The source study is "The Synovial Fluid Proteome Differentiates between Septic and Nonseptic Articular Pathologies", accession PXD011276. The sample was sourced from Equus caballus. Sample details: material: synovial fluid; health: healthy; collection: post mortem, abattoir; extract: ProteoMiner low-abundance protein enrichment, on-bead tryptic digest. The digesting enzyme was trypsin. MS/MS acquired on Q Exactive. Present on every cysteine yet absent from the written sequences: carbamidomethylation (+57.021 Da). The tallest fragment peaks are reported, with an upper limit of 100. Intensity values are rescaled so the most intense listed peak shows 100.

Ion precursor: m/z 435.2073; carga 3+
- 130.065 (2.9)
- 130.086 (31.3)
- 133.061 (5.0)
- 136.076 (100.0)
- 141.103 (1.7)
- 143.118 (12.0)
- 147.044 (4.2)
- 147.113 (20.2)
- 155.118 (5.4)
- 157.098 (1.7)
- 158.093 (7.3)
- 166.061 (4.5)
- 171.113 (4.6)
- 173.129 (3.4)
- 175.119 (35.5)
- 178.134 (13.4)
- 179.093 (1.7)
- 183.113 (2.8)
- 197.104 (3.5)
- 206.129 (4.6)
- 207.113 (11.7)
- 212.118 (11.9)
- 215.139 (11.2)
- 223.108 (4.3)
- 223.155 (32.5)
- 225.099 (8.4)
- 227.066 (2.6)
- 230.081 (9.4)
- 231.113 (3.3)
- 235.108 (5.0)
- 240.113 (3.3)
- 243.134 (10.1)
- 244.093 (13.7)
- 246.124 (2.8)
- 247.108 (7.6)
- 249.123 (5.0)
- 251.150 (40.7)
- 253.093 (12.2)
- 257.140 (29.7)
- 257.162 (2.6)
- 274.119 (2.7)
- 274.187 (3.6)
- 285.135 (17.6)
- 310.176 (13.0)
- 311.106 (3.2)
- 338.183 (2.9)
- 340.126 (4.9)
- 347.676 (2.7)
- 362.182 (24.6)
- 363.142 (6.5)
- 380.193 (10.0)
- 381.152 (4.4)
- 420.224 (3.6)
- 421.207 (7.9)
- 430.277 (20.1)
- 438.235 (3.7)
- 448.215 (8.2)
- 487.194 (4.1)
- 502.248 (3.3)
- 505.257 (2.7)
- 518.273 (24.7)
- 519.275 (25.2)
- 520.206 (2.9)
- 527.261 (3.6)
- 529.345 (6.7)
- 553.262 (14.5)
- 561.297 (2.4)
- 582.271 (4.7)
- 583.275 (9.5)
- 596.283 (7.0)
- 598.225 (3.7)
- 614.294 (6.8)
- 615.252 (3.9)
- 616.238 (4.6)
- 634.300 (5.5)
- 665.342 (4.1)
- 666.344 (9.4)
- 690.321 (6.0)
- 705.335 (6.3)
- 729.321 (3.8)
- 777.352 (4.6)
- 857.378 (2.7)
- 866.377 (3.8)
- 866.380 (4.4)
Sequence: HLEFSHDQYK
Reliability: 99%
Chemical formula: C59H82N16O18
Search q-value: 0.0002
Protein match: N-acetylneuraminate-9-phosphate synthase (NANS, F6YM24)
Residues whose order the peaks leave open: H1-L2
Interpreted peaks: y1 (147.113), y2 (310.176), y3 (438.235), y4 (553.262), y5 (690.321), y6 (777.352), b2 (251.150), b3 (380.193), b4 (527.261), b5 (614.294), b7 (866.380), y1-NH3 (130.086), y3-H2O (420.224), y3-NH3 (421.207), b3-H2O (362.182), b5-H2O (596.283), a2 (223.155), internal SH-CO (197.104), internal FS-CO (207.113), internal LE-CO (215.139), internal SH (225.099), internal FS (235.108), internal LE (243.134), internal DQ (244.093), internal HD (253.093), internal SHD (340.126), internal HDQ (381.152), internal FSHD (487.194), Imm-Y (136.076)